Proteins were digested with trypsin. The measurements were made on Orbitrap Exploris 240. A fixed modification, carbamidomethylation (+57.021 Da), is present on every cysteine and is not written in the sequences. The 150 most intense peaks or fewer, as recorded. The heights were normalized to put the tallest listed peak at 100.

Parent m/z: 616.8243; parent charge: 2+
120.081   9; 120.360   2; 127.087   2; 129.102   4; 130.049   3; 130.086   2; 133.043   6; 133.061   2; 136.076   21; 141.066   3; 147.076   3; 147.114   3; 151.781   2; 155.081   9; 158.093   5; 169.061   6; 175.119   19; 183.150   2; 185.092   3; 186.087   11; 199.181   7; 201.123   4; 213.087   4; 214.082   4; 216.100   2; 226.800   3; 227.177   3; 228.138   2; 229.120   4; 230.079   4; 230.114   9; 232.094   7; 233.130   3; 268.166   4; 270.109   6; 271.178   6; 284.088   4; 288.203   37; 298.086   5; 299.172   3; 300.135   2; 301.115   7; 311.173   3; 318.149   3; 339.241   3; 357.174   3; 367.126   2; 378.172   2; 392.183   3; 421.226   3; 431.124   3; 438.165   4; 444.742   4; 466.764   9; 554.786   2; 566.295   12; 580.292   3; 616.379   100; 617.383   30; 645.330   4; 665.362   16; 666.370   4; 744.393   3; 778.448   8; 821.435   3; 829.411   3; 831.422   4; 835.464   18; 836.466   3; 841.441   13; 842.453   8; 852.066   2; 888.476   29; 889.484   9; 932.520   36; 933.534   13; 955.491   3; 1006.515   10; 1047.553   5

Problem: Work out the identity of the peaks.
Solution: {"175.119": "y1", "288.203": "y2", "566.295": "y4", "665.362": "y5", "778.448": "y6", "835.464": "y7", "932.520": "y8", "466.764": "y8 2+", "1047.553": "y9", "186.087": "b2", "301.115": "b3", "271.178": "y2-NH3", "169.061": "b2-NH3", "284.088": "b3-NH3", "438.165": "b5-NH3", "158.093": "a2", "127.087": "PG-CO internal", "155.081": "PG internal", "185.092": "DP-CO internal", "201.123": "DI-CO internal", "213.087": "DP internal", "229.120": "DI internal", "230.079": "ND internal", "268.166": "PGL internal", "270.109": "DPG internal", "392.183": "YDI internal", "136.076": "immonium Y", "666.370": "y5 iso1", "836.466": "y7 iso1"}

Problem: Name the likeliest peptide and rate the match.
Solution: ANDPGLVYDIR
Assignment confidence: good, 90%

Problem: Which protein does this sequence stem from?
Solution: Subtilisin-like protease (OLEA9_A053508, A0A8S0TDP1), residues 597 to 607.

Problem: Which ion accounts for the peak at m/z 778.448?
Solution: The ion observed at m/z 778.448 is y6. It represents the last 6 residues (LVYDIR), charge 1+.